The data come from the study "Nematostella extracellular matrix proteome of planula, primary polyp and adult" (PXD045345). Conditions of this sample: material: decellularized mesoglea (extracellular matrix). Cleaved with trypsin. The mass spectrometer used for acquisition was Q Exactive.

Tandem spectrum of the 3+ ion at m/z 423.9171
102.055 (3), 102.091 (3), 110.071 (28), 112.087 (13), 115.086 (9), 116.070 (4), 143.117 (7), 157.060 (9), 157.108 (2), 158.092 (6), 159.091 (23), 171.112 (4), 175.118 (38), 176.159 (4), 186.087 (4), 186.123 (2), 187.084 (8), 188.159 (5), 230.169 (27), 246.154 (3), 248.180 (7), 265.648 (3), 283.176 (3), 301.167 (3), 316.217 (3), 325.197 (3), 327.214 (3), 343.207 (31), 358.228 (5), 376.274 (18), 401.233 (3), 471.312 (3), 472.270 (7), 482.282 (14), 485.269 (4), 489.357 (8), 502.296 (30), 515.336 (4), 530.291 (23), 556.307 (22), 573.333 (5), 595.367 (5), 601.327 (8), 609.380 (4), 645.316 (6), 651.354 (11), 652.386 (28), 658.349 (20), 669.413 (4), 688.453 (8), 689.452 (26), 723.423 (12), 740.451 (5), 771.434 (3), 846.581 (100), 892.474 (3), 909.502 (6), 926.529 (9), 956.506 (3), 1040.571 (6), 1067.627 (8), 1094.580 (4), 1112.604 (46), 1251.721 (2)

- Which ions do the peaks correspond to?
  y1 +R at 175.118 | y2 +A at 246.154 | y3 +P at 343.207 | y6 +GLR at 669.413 | y7 +A at 740.451 | y8 +W at 926.529 | b2 +(+229.16)-NW at 530.291 | b3 +A at 601.327 | b4 +G at 658.349 | b5 +L at 771.434 | y1-H2O at 157.108 | y1-NH3 at 158.092 | y3-H2O at 325.197 | y4-NH3 at 482.282 | y5-NH3 at 595.367 | y6-NH3 at 652.386 | y7-NH3 at 723.423 | y8-NH3 at 909.502 | a1 at 316.217 | a2 at 502.296 | a3 at 573.333 | internal GLR at 327.214 | immonium R-NH3 at 112.087 | immonium W at 159.091 | tag ion at 230.169

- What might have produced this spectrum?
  {"(+229.16)-NWAGLRPAR": 0.99}

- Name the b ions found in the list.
  b2, b3, b4 and b5.

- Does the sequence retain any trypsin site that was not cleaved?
  No.

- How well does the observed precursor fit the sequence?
  Calculated m/z 423.9174 implies an error of -0.8 ppm.